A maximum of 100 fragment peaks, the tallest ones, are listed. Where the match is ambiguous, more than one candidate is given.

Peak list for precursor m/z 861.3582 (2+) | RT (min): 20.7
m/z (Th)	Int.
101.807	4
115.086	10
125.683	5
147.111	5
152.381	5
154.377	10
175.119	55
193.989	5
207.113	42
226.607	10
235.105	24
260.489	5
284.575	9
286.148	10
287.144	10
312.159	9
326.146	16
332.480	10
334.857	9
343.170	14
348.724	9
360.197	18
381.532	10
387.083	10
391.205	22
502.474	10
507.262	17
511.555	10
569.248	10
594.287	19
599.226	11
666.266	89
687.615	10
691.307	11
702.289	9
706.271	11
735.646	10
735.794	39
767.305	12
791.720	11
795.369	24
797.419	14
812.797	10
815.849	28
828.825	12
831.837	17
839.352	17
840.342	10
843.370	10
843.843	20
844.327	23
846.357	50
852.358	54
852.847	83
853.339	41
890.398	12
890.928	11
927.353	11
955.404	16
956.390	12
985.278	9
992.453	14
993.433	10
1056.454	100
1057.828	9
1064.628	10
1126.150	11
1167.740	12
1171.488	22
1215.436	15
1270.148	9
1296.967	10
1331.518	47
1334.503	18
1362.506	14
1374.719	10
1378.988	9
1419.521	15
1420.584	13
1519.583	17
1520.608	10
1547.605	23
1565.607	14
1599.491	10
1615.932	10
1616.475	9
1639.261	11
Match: SFRC(cam)DTC(cam)SNSFGQR (near certain)
PTMs: carbamidomethylation on C4 and carbamidomethylation on C7; Theoretical neutral mass: 1720.7046 Da; Precursor mass error: -1.6 ppm; Cleavages seen: 10 of 13; Measured neutral mass: 1720.702 Da; Order taken from the database: S1-F2, S8-S10
Peak annotations:
175.12,y1
207.11,a2
235.11,b2
286.15,y2-17
343.17,y3-17
360.20,y3
391.21,b3
507.26,y4
599.23,b10-18(2+)
666.27,b5
691.31,y6-17
735.79,y12-17(2+)
767.31,b6
795.37,y7
852.36,parent-18(2+)
852.85,parent-17(2+)
927.35,b7
955.40,y8
1056.45,y9
1171.49,y10
1215.44,b10
1331.52,y11
1362.51,b11
1419.52,b12
1547.61,b13

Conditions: Experimental condition: run type: standard. Fragmented by HCD. The sample consists of synthetic peptides.